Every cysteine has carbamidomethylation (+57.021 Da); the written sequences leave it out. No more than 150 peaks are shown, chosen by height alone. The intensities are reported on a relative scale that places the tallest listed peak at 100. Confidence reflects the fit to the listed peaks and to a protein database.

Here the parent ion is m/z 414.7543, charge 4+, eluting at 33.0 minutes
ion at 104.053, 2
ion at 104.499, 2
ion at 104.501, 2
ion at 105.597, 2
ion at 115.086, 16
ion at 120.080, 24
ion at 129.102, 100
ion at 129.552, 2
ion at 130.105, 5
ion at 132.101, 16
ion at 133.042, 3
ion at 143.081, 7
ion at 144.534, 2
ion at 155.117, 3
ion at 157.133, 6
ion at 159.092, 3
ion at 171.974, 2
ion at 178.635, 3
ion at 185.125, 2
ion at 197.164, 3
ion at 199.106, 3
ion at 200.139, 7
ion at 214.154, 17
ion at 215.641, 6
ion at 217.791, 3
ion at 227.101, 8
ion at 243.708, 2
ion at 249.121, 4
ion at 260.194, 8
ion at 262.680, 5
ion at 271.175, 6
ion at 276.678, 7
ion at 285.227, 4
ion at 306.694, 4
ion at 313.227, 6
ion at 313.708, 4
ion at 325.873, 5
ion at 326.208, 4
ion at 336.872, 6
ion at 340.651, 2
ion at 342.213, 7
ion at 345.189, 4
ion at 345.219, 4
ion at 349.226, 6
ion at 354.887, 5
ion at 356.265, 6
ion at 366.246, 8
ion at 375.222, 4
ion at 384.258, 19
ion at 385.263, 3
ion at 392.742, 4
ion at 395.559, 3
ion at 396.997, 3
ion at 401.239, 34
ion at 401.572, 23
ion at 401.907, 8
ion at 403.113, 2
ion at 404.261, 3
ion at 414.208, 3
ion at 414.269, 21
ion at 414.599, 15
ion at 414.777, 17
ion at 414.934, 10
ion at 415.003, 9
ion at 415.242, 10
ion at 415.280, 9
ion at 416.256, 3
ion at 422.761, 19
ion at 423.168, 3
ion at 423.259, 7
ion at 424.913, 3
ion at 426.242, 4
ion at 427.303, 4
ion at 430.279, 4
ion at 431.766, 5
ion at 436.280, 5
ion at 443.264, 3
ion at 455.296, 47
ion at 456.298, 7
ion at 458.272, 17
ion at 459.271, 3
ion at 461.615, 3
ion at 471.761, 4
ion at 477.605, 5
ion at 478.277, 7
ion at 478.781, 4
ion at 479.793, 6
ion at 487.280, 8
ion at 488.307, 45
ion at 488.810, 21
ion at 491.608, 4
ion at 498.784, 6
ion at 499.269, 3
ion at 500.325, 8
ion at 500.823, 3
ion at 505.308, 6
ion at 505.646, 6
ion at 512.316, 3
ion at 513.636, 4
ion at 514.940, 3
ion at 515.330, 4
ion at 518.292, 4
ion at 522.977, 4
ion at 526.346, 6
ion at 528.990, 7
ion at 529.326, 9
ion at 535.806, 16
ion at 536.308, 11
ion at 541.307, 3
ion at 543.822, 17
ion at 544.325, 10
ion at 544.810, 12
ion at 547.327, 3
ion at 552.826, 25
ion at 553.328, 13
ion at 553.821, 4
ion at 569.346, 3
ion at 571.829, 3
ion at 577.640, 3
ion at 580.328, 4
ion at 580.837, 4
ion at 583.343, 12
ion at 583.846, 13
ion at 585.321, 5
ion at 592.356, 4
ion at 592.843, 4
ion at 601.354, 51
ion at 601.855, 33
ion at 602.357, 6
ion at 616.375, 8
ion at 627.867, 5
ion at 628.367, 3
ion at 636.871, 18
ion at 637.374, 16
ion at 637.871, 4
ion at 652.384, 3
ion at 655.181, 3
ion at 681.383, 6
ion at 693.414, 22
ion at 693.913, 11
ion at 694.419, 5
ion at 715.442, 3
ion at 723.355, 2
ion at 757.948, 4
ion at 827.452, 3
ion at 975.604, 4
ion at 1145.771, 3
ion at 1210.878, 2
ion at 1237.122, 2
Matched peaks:
132.101,y1 +L
260.194,y2 +K
975.604,y8
488.307,y8^2
325.873,y8^3
552.826,y9^2 +E
601.354,y10^2 +P
401.239,y10^3
636.871,y11^2 +A
424.913,y11^3
693.414,y12^2 +L
505.308,y13^3 +K
528.990,y14^3 +A
396.997,y14^4
143.081,b2 +AA
271.175,b3 +K
384.258,b4 +L
455.296,b5 +A
276.678,b6^2 +P
681.383,b7 +E
592.356,b11^2
306.694,y5-NH3^2
479.793,y8-NH3^2
543.822,y9-H2O^2
592.843,y10-NH3^2
627.867,y11-H2O^2
366.246,b4-H2O
583.343,b11-H2O^2
115.086,a2
356.265,a4
427.303,a5
199.106,int PE-CO
200.139,int AK
227.101,int PE
342.213,int NVK
120.080,Imm-F
326.208,y8^3 13C
385.263,b4 13C
401.572,y10^3 13C
401.907,y10^3 13C2
456.298,b5 13C
488.810,y8^2 13C
505.646,y13^3 13C
529.326,y14^3 13C
544.325,y9-H2O^2 13C
553.328,y9^2 13C
583.846,b11-H2O^2 13C
601.855,y10^2 13C
602.357,y10^2 13C2
628.367,y11-H2O^2 13C
637.374,y11^2 13C
637.871,y11^2 13C2
693.913,y12^2 13C
694.419,y12^2 13C2
Peptide: AAKLAPEFAKRNVKL
Confidence: very strong, 99%
Other possibilities: -
Mods: none
Elemental formula: C76H130N22O19
Precursor mass error: -0.1 ppm
Explained intensity: 53%
Bonds covered: 10 of 14
Organism: Homo sapiens
Observed mass: 1654.988 Da
Residues the ladder does not order: F8-R11, N12-V13

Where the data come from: The sample under study is from Homo sapiens. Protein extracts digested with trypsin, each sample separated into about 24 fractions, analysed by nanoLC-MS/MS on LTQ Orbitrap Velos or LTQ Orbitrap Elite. MS2 fragmentation method: HCD.